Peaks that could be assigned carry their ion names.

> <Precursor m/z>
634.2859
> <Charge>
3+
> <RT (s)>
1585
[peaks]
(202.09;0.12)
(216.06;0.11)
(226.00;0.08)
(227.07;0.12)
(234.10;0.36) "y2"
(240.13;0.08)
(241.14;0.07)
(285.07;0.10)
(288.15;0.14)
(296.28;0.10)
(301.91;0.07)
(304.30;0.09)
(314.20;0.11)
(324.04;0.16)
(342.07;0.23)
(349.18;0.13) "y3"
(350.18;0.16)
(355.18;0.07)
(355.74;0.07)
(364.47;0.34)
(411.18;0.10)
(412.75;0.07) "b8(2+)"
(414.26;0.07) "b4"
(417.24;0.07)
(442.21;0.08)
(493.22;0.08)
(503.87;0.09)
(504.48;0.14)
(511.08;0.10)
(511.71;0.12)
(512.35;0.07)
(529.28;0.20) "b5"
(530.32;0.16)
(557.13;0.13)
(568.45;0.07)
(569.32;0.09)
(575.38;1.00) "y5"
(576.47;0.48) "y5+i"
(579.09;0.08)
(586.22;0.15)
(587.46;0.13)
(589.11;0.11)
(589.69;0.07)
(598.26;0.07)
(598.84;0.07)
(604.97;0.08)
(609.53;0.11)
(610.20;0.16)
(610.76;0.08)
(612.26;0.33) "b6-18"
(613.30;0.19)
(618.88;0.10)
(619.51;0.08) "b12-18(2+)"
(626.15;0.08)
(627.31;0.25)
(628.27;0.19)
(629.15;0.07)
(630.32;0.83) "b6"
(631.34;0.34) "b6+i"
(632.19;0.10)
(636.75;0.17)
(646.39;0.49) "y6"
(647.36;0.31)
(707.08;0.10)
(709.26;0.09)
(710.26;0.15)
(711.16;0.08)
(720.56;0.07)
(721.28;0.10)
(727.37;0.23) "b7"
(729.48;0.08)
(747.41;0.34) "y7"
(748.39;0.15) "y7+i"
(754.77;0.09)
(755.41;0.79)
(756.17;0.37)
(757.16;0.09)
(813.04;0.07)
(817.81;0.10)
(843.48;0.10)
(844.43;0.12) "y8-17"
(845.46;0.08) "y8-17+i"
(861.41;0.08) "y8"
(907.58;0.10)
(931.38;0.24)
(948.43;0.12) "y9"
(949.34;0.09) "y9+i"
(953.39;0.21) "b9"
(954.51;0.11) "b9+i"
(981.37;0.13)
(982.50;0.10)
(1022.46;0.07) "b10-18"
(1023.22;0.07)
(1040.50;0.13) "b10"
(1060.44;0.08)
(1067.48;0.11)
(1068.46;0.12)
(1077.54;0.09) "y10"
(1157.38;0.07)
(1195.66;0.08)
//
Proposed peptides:
  TPQSDTPPESNTAPEDSK [99%]
Mods: none
Theoretical neutral mass: 1899.8334 Da
Error: +1.3 ppm
Backbone bonds with an ion: 12 of 17

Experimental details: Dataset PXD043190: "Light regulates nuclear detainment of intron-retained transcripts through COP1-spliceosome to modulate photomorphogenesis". The sample derives from Arabidopsis thaliana. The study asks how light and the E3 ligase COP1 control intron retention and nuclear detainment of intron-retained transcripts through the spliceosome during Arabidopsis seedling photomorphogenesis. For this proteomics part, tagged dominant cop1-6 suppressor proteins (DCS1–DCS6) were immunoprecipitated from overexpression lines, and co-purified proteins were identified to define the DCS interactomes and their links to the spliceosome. Proteolysis: trypsin. The mass spectrometer used was Orbitrap Fusion, with HCD as the fragmentation method. Expect fragment mass errors of up to 0.5 m/z.